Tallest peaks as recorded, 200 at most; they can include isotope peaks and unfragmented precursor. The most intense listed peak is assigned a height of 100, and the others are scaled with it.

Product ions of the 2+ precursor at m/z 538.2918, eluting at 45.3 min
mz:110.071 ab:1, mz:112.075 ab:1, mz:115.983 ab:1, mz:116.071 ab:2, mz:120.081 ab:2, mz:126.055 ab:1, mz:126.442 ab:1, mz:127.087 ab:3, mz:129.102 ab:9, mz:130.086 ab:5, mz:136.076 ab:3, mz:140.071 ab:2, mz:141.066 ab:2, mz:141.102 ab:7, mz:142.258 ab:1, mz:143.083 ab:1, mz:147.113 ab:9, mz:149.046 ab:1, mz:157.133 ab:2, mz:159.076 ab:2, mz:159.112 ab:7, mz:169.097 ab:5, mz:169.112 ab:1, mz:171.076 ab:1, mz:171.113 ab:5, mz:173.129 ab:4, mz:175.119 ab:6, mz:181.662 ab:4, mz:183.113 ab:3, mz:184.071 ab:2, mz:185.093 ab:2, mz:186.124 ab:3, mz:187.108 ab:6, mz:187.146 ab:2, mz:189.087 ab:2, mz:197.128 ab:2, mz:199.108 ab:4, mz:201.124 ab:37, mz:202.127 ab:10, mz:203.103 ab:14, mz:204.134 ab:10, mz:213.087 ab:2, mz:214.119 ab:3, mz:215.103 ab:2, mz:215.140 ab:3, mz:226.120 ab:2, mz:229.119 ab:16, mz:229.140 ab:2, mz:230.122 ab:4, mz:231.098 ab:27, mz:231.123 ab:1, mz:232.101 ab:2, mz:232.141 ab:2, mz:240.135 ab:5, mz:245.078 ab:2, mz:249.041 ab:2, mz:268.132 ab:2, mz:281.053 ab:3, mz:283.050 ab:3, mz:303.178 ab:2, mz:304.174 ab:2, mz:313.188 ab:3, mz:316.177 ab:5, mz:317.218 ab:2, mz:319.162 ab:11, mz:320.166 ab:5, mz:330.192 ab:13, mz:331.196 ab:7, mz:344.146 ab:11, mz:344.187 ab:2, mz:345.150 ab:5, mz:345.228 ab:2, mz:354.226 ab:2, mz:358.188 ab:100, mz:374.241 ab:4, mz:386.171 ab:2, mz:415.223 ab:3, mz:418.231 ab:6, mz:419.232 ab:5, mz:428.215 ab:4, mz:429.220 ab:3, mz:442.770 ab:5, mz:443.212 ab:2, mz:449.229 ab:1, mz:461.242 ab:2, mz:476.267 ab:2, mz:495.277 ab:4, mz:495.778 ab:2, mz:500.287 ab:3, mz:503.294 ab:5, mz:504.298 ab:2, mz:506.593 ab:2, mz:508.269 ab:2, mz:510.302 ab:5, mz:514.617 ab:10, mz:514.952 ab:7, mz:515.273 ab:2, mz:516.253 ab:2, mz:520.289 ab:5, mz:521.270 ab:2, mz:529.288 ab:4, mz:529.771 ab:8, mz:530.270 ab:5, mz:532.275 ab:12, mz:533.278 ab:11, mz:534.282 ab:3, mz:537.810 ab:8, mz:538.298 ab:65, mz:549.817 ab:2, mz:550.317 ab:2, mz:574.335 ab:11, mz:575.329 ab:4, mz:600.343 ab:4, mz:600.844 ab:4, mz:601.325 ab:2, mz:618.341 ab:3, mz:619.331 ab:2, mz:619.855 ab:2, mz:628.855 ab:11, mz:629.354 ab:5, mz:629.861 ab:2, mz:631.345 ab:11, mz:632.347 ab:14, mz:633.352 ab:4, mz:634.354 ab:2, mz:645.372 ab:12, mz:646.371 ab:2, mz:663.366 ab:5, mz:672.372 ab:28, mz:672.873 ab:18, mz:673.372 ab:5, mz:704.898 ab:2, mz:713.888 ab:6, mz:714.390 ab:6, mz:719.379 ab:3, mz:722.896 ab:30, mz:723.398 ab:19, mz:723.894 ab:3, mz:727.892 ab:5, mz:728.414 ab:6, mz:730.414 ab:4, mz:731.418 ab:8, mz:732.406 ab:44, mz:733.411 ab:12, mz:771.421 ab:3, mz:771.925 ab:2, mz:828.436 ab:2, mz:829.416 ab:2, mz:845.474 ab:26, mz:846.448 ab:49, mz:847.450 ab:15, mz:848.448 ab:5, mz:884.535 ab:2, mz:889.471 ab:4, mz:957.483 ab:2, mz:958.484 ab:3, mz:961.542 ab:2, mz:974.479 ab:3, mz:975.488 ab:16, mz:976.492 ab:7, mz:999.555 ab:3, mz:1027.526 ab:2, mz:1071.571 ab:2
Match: TEISAASAVAR
Probability: 99%
Formula: C44H78N14O17; Theoretical neutral mass: 1074.5669 Da; Mass error: +2.0 ppm; Matched intensity: 33%; Bond coverage: 7 of 10; Source protein: Endolytic murein transglycosylase (mltG, I6XEK6); Residues: 135-145; Species: Mycobacterium tuberculosis; Measured neutral mass: 1074.569 Da
Marked peaks: y1 at 175.119, y3 at 345.228, y5 at 503.294, y6 at 574.335, y7 at 645.372, y8 at 732.406, y9 at 845.474, b2 at 231.098, b3 at 344.187, y8-H2O at 714.390, y8-NH3^2 at 358.188, y10-NH3 at 957.483, b2-H2O at 213.087, a2 at 203.103, p-H2O^2 at 529.288, p-NH3^2 at 529.771, p^2 at 538.298, b2 iso1 at 232.101, y5 iso1 at 504.298, p-NH3^2 iso1 at 530.270, y7 iso1 at 646.371, y8 iso1 at 733.411
Looks chimeric with: VEDVVNVGDK (2+), giving y1 at 147.113, b2 at 229.119, y3 at 319.162, b3 at 344.146, y4 at 418.231, y5 at 532.275, y6 at 631.345, y7 at 730.414, y9 at 974.479

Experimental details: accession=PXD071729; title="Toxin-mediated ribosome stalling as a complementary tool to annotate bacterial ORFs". Material from Mycobacterium tuberculosis H37Rv was analysed. For digestion, trypsin was used. Measured on Orbitrap Eclipse.